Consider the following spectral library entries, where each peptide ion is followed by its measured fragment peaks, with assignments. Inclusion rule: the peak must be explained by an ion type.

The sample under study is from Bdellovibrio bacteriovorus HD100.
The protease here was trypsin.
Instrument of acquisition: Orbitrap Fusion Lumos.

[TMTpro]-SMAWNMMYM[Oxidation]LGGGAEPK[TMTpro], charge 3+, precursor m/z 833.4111
548.372 | 100 = y2
894.444 | 34 = b5
451.320 | 32 = y1
305.214 | 20 = intact tag
919.518 | 19 = y7
594.323 | 18 = b3
1025.487 | 17 = b6
1157.529 | 15 = b7+i
1156.527 | 13 = b7
780.401 | 13 = b4
677.414 | 8 = y3
862.494 | 8 = y6
659.400 | 7 = y3-H2O
523.284 | 7 = b2
Estimated confidence: 98%

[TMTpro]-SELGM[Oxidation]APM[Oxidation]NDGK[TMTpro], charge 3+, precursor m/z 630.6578
691.394 | 100 = b4
508.342 | 56 = y2
451.320 | 54 = y1
838.429 | 47 = b5
737.414 | 35 = y4
909.468 | 29 = b6
774.434 | 27 = b5-CH4SO
305.215 | 25 = intact tag
521.289 | 23 = b2
459.253 | 22 = y6-CH4SO²⁺
491.250 | 20 = y6²⁺
634.376 | 19 = b3
845.468 | 16 = b6-CH4SO
623.364 | 13 = y3
917.507 | 12 = y6-CH4SO
Estimated confidence: 99%

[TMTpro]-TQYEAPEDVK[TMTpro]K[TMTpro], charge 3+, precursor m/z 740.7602
491.849 | 100 = y3²⁺
826.425 | 99 = b4
897.463 | 86 = b5
662.411 | 77 = y6²⁺
1323.815 | 55 = y6
451.320 | 54 = y1
534.320 | 52 = b2
406.261 | 47 = b1
1238.588 | 38 = b8
305.215 | 35 = intact tag
697.384 | 35 = b3
697.929 | 24 = y7²⁺
908.009 | 23 = y10²⁺
1394.851 | 21 = y7
1123.557 | 20 = b7
982.693 | 20 = y3
549.360 | 19 = y4²⁺
885.483 | 18 = b10²⁺
734.757 | 17 = prec-H2O³⁺
Estimated confidence: 99%

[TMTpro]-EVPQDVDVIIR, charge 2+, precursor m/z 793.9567
500.354 | 100 = y4
1054.587 | 86 = y9
434.257 | 82 = b1
714.450 | 72 = y6
533.326 | 60 = b2
406.262 | 48 = a1
1087.562 | 46 = b7
1153.661 | 33 = y10
305.214 | 25 = intact tag
873.470 | 22 = b5
341.145 | 21 = int. PQD
784.954 | 19 = prec-H2O²⁺
401.286 | 15 = y3
Estimated confidence: 99%

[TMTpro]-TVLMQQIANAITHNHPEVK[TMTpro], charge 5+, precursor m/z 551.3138
618.414 | 100 = b3
505.331 | 93 = b2
451.321 | 76 = y1
776.485 | 43 = y4
690.405 | 38 = y9²⁺+i
689.903 | 32 = y9²⁺
633.354 | 28 = y8²⁺
818.450 | 26 = y12²⁺+i
305.215 | 23 = intact tag
406.263 | 23 = b1
817.948 | 16 = y12²⁺
725.409 | 15 = y10²⁺
749.454 | 14 = b4
388.747 | 14 = y4²⁺
257.125 | 13 = int. ANA
Estimated confidence: 99%

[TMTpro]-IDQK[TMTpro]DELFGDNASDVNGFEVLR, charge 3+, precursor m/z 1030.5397
933.515 | 100 = y8
604.858 | 89 = b5²⁺
725.922 | 89 = b7²⁺
1320.651 | 79 = y12
533.325 | 69 = b2
669.381 | 63 = b6²⁺
1492.703 | 53 = y14
885.481 | 52 = b10²⁺
1024.861 | 51 = prec-NH3³⁺
799.456 | 48 = b8²⁺
1279.644 | 43 = y20²⁺+i
1640.766 | 42 = y15+i
1135.576 | 39 = y10
942.503 | 37 = b11²⁺
1079.046 | 30 = b14²⁺
418.299 | 27 = b1
1639.770 | 27 = y15
1881.881 | 27 = y17
387.271 | 26 = y3
834.444 | 25 = y7
547.346 | 24 = b4²⁺
390.303 | 23 = a1
1048.551 | 21 = y9
1206.611 | 21 = y11
720.400 | 21 = y6
305.215 | 17 = intact tag
1336.664 | 16 = y21²⁺
1279.143 | 16 = y20²⁺
978.018 | 15 = b12²⁺
1864.869 | 15 = y17-NH3
1270.628 | 14 = y20-NH3²⁺
Estimated confidence: 99%